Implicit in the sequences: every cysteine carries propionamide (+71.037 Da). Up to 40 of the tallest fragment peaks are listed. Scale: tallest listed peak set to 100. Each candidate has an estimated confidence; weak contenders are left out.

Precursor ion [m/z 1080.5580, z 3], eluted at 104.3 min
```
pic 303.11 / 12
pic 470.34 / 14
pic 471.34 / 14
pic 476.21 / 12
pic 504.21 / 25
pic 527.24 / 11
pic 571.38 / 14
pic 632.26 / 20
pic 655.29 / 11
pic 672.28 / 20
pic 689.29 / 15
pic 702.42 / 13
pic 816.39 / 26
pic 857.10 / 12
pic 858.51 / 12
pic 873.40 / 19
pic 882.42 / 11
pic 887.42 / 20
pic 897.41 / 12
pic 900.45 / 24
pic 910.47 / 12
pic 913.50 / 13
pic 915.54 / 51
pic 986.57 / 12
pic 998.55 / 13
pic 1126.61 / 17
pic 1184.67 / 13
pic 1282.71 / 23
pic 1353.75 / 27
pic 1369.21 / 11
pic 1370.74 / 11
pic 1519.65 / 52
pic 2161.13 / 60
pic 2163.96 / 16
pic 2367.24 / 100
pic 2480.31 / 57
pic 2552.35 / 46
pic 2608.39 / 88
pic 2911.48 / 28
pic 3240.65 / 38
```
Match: TDICQGALGDCWLLAAIASLTLNDTLLHR (very likely, 90%)
Precursor error: +1.3 ppm | Intensity explained: 40% | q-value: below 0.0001 | Protein: Calpain-1 catalytic subunit (CAPN1, P07384) | Residues: 105-133 | Species: Homo sapiens | Neutral mass: 3238.652 Da | Order not fixed by the main ion series: T1-C4, G9-I17, S19-R29
Peaks accounted for: 504.21 is b4+, 632.26 is b5+, 689.29 is b6+, 873.40 is b8+, 1282.71 is y11+, 1353.75 is y12+, 2367.24 is y21+, 2480.31 is y22+, 2608.39 is y24+, 2911.48 is b27-NH3+

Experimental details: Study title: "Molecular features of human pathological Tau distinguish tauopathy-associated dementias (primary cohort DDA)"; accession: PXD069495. This sample is of Homo sapiens origin. Sample conditions: material: cerebral cortex; clinical group: Alzheimer disease; extract: sarkosyl-insoluble fraction. The digesting enzyme was trypsin. Instrument of acquisition: timsTOF Pro.